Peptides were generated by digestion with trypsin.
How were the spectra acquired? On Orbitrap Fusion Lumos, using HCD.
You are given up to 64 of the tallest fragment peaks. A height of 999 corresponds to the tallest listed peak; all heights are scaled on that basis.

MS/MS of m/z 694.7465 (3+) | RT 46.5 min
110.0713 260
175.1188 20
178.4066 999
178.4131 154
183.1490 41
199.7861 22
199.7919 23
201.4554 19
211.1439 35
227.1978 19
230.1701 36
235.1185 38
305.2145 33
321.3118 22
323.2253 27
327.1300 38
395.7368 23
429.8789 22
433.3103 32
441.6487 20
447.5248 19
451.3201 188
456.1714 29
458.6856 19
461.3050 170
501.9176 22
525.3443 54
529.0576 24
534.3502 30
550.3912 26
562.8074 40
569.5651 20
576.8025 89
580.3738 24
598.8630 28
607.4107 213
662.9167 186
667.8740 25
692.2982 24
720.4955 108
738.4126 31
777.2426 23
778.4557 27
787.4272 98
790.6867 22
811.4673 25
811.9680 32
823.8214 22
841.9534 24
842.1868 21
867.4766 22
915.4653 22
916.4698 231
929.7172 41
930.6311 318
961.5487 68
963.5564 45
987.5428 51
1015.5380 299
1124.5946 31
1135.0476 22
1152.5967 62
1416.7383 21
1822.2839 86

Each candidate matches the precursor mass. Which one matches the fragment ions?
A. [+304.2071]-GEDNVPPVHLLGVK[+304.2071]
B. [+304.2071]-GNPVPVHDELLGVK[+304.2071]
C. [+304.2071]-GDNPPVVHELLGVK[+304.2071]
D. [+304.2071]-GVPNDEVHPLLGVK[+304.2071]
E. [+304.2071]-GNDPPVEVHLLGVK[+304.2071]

[+304.2071]-GVPNDEVHPLLGVK[+304.2071] (D). Matched fragment ions of the b and y series: 6 for A, 5 for B, 5 for C, 14 for D and 5 for E.

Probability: 0.99
Marked peaks:
m/z 930.6311: y6
m/z 1015.5380: b7
m/z 110.0713: imm. H
m/z 916.4698: b6
m/z 607.4107: y3
m/z 451.3201: y1
m/z 461.3050: b2
m/z 720.4955: y4
m/z 787.4272: b5
m/z 576.8025: b8 2+
m/z 1152.5967: b8
m/z 987.5428: a7
m/z 183.1490: internal PL-CO
m/z 327.1300: internal PND
m/z 235.1185: internal HP
m/z 211.1439: internal PL
m/z 305.2145: whole tag
m/z 811.9680: y12 2+ 13C
m/z 433.3103: a2
m/z 738.4126: b11 2+
m/z 534.3502: y7 2+
m/z 456.1714: internal PNDE
m/z 550.3912: y2
m/z 811.4673: y12 2+
m/z 692.2982: internal PNDEVH